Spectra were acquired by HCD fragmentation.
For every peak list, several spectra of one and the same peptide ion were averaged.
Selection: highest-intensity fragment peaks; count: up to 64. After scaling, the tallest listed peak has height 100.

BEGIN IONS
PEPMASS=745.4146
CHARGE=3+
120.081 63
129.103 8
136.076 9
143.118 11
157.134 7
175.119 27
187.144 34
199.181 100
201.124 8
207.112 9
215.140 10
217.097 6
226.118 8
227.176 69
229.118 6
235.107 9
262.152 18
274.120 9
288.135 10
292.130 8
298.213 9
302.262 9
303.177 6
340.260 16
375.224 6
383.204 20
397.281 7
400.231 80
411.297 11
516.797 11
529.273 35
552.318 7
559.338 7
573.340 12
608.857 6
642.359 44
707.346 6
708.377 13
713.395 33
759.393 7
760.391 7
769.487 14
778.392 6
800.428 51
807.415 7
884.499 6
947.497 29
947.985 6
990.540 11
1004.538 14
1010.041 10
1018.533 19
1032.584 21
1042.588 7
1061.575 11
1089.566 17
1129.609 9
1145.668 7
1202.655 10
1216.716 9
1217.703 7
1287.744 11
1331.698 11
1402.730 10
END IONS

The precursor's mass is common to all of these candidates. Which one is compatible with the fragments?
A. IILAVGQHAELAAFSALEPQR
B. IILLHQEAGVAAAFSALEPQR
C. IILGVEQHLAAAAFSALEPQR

A, that is, IILAVGQHAELAAFSALEPQR.

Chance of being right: 99%
Fragment assignments: 199.181 a2; 400.231 y3; 227.176 b2; 120.081 imm(F); 800.428 y7; 642.359 y5; 529.273 y4; 713.395 y6; 947.497 y8; 175.119 y1; 1032.584 b10; 383.204 y3-NH3; 1018.533 y9; 1089.566 y10; 340.260 b3; 1004.538 y19++; 573.340 b11++; 1331.698 y12; 411.297 b4; 1287.744 b13; 516.797 b10++; 1402.730 y13; 1202.655 y11; 235.107 internal FS; 298.213 internal ILA; 1216.716 b12; 207.112 internal FS-CO; 226.118 internal PQ; 1217.703 b12 isotope; 397.281 internal ILAV; 1145.668 b11; 217.097 internal FS-H2O; 608.857 b12++; 303.177 y2; 947.985 y18++